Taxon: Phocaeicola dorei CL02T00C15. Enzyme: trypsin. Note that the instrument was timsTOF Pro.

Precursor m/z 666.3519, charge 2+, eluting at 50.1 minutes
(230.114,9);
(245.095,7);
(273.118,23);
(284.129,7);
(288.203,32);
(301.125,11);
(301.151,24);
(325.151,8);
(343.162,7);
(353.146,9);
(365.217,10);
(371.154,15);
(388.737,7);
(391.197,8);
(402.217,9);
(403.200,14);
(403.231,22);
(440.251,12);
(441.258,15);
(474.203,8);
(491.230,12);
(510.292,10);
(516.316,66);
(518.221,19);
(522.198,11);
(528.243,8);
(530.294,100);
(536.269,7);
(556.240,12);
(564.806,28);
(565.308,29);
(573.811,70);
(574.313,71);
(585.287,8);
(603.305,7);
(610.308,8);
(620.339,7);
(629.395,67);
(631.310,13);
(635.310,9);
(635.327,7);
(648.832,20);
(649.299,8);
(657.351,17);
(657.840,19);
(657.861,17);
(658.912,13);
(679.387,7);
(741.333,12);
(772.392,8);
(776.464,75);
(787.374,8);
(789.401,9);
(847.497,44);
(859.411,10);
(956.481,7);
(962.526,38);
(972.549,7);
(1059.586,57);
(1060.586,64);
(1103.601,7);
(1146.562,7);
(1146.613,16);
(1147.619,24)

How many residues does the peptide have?
Number of residues: 12.

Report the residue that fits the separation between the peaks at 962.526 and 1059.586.
Gap: 97.060 | Match: proline (P) | Residue mass: 97.053

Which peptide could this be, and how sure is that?
GQSPDAFILDLR (0.99)

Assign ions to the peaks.
m/z 273.118: b3
m/z 288.203: y2
m/z 353.146: b4-NH3
m/z 371.154: int(SPDA)
m/z 388.737: y6++
m/z 403.231: y3
m/z 516.316: y4
m/z 528.243: a6
m/z 530.294: y9++
m/z 556.240: b6
m/z 564.806: y10-H2O++
m/z 565.308: y10-NH3++
m/z 573.811: y10++
m/z 574.313: y10++ 13C
m/z 629.395: y5
m/z 657.351: precursor-H2O++
m/z 657.840: precursor-NH3++
m/z 776.464: y6
m/z 847.497: y7
m/z 962.526: y8
m/z 1059.586: y9
m/z 1060.586: y9 13C
m/z 1146.613: y10

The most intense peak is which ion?
Peak at m/z 530.294, assigned y9++: the last 9 residues (PDAFILDLR), charge 2+.

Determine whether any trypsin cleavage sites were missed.
None were missed.

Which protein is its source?
Peptidase S41 (FSA04_12950, A0A5C6L2A1), residues 252 to 263 (not unique: other genes encoding it, 5).

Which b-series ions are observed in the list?
b3 and b6.